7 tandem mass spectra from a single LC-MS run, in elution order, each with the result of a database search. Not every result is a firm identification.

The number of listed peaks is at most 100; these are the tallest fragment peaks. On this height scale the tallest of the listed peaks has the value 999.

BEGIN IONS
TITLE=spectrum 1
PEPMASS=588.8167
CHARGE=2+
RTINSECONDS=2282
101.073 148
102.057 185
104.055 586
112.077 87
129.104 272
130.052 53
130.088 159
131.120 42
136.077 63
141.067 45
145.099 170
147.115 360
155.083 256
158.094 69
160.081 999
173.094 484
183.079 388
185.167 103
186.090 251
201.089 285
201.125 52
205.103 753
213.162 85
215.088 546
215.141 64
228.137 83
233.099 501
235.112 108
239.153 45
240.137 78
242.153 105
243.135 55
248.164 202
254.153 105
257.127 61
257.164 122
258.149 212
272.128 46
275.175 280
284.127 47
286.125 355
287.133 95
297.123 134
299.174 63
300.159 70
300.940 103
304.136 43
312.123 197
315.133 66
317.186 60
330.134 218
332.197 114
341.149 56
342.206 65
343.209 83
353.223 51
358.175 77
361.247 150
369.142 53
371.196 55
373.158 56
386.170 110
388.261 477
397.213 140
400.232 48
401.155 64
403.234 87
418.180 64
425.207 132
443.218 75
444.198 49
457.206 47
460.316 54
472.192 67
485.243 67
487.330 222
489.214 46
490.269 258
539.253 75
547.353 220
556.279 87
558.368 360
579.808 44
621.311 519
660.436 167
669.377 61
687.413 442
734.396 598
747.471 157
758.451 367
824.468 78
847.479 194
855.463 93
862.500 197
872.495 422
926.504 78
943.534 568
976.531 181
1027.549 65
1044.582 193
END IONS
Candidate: MTANAEAVLQK as its M+1 isotope [0.99]
Calculated monoisotopic mass: 1174.6016 Da
Stretches of unproven order: none
Peak assignments:
m/z 101.073: Q immonium
m/z 102.057: E immonium
m/z 104.055: M immonium
m/z 129.104: y1-18
m/z 130.088: y1-17
m/z 145.099: TA-28 internal
m/z 147.115: y1
m/z 155.083: TA-18 internal
m/z 158.094: AN-28 internal
m/z 173.094: TA internal
m/z 183.079: AE-18 internal
m/z 185.167: VL-28 internal
m/z 186.090: AN internal
m/z 201.089: AE internal
m/z 205.103: a2
m/z 213.162: VL internal
m/z 215.088: b2-18
m/z 233.099: b2
m/z 242.153: LQ internal
m/z 257.127: ANA internal
m/z 257.164: y2-18
m/z 258.149: y2-17
m/z 272.128: AEA internal
m/z 275.175: y2
m/z 286.125: b3-18
m/z 297.123: NAE-18 internal
m/z 300.159: EAV internal
m/z 304.136: b3
m/z 315.133: NAE internal
m/z 358.175: TANA internal
m/z 371.196: AEAV internal
m/z 386.170: ANAE internal
m/z 388.261: y3
m/z 401.155: b4-17
m/z 418.180: b4
m/z 472.192: b5-17
m/z 487.330: y4
m/z 489.214: b5
m/z 558.368: y5
m/z 579.808: p-17(2+)
m/z 687.413: y6
m/z 758.451: y7
m/z 855.463: y8-17
m/z 872.495: y8
m/z 926.504: y9-17
m/z 943.534: y9
m/z 1027.549: y10-17
m/z 1044.582: y10

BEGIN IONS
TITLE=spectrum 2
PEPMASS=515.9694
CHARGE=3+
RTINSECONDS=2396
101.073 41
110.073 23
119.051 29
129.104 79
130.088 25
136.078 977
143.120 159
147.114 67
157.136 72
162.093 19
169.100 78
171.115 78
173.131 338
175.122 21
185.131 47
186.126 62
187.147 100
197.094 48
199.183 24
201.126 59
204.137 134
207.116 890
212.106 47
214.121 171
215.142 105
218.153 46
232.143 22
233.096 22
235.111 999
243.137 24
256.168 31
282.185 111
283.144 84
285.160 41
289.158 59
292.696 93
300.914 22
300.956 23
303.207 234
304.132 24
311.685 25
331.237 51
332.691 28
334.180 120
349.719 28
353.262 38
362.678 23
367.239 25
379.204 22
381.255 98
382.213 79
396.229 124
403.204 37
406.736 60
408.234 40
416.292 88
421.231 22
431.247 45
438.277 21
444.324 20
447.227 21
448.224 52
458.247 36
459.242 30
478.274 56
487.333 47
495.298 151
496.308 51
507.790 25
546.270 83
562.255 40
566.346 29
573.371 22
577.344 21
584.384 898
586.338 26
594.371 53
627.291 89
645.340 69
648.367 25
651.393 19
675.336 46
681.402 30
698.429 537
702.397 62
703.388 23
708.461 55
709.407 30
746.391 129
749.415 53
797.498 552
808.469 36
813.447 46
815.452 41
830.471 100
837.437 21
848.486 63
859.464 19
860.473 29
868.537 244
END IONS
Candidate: no confident match

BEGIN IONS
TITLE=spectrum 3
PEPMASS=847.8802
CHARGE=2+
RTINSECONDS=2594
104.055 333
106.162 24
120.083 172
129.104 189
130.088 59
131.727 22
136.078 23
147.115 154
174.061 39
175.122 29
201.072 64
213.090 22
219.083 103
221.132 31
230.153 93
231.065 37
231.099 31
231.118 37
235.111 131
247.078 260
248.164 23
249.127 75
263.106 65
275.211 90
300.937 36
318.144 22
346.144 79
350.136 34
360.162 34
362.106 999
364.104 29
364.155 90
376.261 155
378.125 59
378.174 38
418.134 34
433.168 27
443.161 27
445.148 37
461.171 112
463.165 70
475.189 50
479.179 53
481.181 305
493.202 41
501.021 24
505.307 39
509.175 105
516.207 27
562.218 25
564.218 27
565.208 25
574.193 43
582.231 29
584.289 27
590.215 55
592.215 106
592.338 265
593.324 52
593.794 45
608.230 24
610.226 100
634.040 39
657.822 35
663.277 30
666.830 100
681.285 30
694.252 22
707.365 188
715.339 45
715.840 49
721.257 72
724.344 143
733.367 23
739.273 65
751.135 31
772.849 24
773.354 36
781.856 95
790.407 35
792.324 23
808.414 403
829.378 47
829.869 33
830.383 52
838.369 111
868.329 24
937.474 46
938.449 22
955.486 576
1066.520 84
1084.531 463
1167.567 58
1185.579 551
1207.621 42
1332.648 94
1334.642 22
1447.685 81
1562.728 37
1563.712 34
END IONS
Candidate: MDDFTEFTDSETKK as its M+1 isotope [0.99]
Calculated monoisotopic mass: 1692.7189 Da
Stretches of unproven order: none
Peak assignments:
m/z 104.055: M immonium
m/z 120.083: F immonium
m/z 129.104: y1-18
m/z 130.088: y1-17
m/z 147.115: y1
m/z 213.090: TE-18 internal
m/z 219.083: a2
m/z 221.132: FT-28 internal
m/z 230.153: TK internal
m/z 231.065: DD internal
m/z 231.099: TE internal
m/z 231.118: FT-18 internal
m/z 235.111: DF-28 internal
m/z 247.078: b2
m/z 249.127: FT internal
m/z 263.106: DF internal
m/z 275.211: y2
m/z 346.144: DFT-18 internal
m/z 360.162: FTE-18 internal
m/z 362.106: b3
m/z 364.155: DFT internal
m/z 376.261: y3
m/z 378.174: FTE internal
m/z 481.181: a4
m/z 493.202: DFTE internal
m/z 505.307: y4
m/z 509.175: b4
m/z 582.231: a5
m/z 584.289: y10-18(2+)
m/z 592.215: b5-18
m/z 592.338: y5
m/z 610.226: b5
m/z 657.822: y11-18(2+)
m/z 666.830: y11(2+)
m/z 707.365: y6
m/z 715.339: y12-18(2+)
m/z 715.840: y12-18(2+)+i
m/z 721.257: b6-18
m/z 724.344: y12(2+)
m/z 739.273: b6
m/z 772.849: y13-18(2+)
m/z 773.354: y13-18(2+)+i
m/z 781.856: y13(2+)
m/z 790.407: y7-18
m/z 808.414: y7
m/z 838.369: p-18(2+)
m/z 868.329: b7-18
m/z 937.474: y8-18
m/z 955.486: y8
m/z 1066.520: y9-18
m/z 1084.531: y9
m/z 1167.567: y10-18
m/z 1185.579: y10
m/z 1332.648: y11
m/z 1447.685: y12

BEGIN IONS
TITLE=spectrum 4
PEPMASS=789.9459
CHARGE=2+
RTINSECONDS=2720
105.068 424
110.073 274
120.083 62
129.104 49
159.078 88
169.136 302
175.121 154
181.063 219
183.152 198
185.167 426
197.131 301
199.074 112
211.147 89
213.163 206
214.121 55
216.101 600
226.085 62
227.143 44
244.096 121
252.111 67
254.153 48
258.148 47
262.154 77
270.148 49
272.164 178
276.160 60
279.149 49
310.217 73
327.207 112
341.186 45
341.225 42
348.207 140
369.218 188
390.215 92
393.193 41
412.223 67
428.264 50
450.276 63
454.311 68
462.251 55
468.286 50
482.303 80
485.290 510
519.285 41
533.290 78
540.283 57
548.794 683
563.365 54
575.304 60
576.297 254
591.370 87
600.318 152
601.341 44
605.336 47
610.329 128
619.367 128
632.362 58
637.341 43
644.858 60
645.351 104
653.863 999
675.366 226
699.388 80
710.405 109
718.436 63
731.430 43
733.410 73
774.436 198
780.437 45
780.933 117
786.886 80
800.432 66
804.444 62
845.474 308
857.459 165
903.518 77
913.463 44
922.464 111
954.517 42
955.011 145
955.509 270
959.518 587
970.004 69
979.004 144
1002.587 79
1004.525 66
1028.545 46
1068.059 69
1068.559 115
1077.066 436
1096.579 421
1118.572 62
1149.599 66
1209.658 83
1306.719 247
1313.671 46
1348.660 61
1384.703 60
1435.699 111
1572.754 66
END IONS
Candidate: TGLPIHNAVVWQSR as its M+1 isotope [0.99]
Calculated monoisotopic mass: 1576.8474 Da
Stretches of unproven order: T1-G2
Peak assignments:
m/z 110.073: H immonium
m/z 159.078: b2
m/z 175.121: y1
m/z 183.152: LP-28 internal
m/z 211.147: LP internal
m/z 216.101: QS internal
m/z 252.111: HN internal
m/z 254.153: b3-18
m/z 262.154: y2
m/z 272.164: b3
m/z 341.225: a4
m/z 348.207: PIH internal
m/z 369.218: b4
m/z 390.215: y3
m/z 454.311: a5
m/z 462.251: PIHN internal
m/z 482.303: b5
m/z 533.290: PIHNA internal
m/z 540.283: y9-17(2+)
m/z 548.794: y9(2+)
m/z 576.297: y4
m/z 591.370: a6
m/z 605.336: y10(2+)
m/z 619.367: b6
m/z 632.362: PIHNAV internal
m/z 644.858: y11-18(2+)
m/z 645.351: y11-17(2+)
m/z 653.863: y11(2+)
m/z 675.366: y5
m/z 710.405: y12(2+)
m/z 733.410: b7
m/z 774.436: y6
m/z 780.437: p-18(2+)
m/z 780.933: p-17(2+)
m/z 804.444: b8
m/z 845.474: y7
m/z 903.518: b9
m/z 959.518: y8
m/z 1002.587: b10
m/z 1096.579: y9
m/z 1209.658: y10
m/z 1306.719: y11

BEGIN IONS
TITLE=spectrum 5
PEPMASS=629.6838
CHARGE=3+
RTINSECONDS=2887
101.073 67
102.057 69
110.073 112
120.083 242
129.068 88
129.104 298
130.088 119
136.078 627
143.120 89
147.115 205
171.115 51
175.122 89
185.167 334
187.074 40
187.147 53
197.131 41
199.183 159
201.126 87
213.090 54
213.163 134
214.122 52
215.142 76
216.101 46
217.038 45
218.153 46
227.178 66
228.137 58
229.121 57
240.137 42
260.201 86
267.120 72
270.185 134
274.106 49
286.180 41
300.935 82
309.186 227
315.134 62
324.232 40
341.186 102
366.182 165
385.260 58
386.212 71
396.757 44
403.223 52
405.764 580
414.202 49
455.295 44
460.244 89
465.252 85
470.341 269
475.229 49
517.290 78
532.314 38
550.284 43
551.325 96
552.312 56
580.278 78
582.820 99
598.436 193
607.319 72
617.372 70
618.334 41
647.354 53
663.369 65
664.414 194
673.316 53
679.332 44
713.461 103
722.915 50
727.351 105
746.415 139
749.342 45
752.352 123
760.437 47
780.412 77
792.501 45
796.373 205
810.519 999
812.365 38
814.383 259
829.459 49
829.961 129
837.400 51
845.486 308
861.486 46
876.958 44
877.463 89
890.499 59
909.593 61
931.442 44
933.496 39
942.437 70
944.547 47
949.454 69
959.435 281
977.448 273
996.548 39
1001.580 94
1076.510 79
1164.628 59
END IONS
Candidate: LDHVDFSYVPDKPILK as its M+1 isotope [0.99]
Calculated monoisotopic mass: 1884.9985 Da
Stretches of unproven order: L1-D2
Peak assignments:
m/z 110.073: H immonium
m/z 120.083: F immonium
m/z 129.104: y1-18
m/z 130.088: y1-17
m/z 136.078: Y immonium
m/z 147.115: y1
m/z 187.147: y3(2+)
m/z 197.131: VP internal
m/z 199.183: IL-28 internal
m/z 201.126: a2
m/z 213.090: PD internal
m/z 227.178: IL internal
m/z 229.121: b2
m/z 260.201: y2
m/z 324.232: PIL internal
m/z 341.186: PDK internal
m/z 366.182: b3
m/z 396.757: y7-18(2+)
m/z 405.764: y7(2+)
m/z 455.295: y8(2+)
m/z 465.252: b4
m/z 470.341: y4
m/z 551.325: PDKPI internal
m/z 580.278: b5
m/z 598.436: y5
m/z 664.414: PDKPIL internal
m/z 713.461: y6
m/z 727.351: b6
m/z 792.501: y7-18
m/z 796.373: b7-18
m/z 810.519: y7
m/z 814.383: b7
m/z 829.459: y14(2+)
m/z 829.961: y14(2+)+i
m/z 909.593: y8
m/z 949.454: a8
m/z 959.435: b8-18
m/z 977.448: b8
m/z 1076.510: b9

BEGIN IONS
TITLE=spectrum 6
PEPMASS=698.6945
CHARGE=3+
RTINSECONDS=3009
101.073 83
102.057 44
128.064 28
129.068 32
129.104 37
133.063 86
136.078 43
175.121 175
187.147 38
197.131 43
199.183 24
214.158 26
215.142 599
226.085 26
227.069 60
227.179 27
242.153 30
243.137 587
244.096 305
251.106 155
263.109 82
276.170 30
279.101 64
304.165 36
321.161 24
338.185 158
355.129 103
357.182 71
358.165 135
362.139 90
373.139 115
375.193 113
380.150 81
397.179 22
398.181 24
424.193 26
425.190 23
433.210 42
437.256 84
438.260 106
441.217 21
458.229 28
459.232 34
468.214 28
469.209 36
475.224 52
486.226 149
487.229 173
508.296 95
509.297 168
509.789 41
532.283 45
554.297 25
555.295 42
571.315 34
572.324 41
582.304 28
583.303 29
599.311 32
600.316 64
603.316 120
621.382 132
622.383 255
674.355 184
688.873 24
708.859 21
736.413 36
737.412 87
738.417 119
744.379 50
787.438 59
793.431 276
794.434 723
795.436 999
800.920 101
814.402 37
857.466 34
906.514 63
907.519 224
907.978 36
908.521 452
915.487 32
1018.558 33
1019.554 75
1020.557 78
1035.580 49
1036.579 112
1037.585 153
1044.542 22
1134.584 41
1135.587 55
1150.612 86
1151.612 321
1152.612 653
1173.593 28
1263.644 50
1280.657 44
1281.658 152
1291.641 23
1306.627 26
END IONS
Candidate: DYTILADKEEQIAAVEER as its M+1 isotope [0.90]
Calculated monoisotopic mass: 2092.0324 Da
Stretches of unproven order: D1-Y2, D7-K8, E10-Q11
Peak assignments:
m/z 101.073: Q immonium
m/z 102.057: E immonium
m/z 136.078: Y immonium
m/z 175.121: y1
m/z 251.106: a2
m/z 279.101: b2
m/z 304.165: y2
m/z 362.139: b3-18
m/z 380.150: b3
m/z 433.210: y3
m/z 475.224: b4-18
m/z 532.283: y4
m/z 603.316: y5
m/z 674.355: y6
m/z 708.859: y12(2+)
m/z 744.379: y13(2+)
m/z 787.438: y7
m/z 800.920: y14(2+)
m/z 857.466: y15(2+)
m/z 907.978: y16(2+)
m/z 1044.542: y9
m/z 1173.593: y10
m/z 1306.627: b11

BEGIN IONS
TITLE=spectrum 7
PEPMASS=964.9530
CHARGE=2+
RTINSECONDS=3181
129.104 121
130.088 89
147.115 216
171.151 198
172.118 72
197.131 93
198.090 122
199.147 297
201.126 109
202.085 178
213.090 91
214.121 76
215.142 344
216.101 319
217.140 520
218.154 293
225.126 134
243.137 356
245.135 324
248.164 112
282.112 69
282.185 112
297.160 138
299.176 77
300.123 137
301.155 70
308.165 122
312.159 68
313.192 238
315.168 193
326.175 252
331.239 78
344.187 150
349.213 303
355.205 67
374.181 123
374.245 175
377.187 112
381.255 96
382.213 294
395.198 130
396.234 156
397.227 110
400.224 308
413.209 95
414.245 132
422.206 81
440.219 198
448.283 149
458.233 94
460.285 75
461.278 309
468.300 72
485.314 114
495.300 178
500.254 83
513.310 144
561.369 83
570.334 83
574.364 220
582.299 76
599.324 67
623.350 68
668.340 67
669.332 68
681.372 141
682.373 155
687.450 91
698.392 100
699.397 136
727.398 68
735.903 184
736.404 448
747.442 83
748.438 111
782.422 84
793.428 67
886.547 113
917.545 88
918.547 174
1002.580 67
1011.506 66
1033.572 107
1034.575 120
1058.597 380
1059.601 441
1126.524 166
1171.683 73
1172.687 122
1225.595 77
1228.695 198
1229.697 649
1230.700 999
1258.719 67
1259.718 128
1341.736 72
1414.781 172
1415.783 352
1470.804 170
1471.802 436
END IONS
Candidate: MLESGDAVDQEMYELAK [0.90]
Calculated monoisotopic mass: 1927.8543 Da
Peptide ends: one end was not made by the enzyme
Stretches of unproven order: M1-L2, S4-A7, Q10-M12
Peak assignments:
m/z 129.104: y1-18
m/z 130.088: y1-17
m/z 147.115: y1
m/z 201.126: y2-17
m/z 217.140: a2
m/z 218.154: y2
m/z 245.135: b2
m/z 331.239: y3
m/z 374.181: b3
m/z 460.285: y4
m/z 623.350: y5
m/z 1011.506: y8
m/z 1126.524: y9
m/z 1225.595: y10

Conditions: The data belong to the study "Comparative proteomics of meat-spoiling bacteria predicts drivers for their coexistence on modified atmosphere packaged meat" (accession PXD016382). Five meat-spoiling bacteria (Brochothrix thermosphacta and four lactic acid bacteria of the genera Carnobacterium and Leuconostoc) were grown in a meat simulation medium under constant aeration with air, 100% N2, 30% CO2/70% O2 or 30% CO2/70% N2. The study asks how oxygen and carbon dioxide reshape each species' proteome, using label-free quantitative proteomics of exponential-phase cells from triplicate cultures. Sample details: material: bacterial cells; medium: meat simulation medium; time: exponential growth phase. Proteins were cut into peptides with trypsin. Acquisition details: instrument Q Exactive HF-X, fragmentation HCD.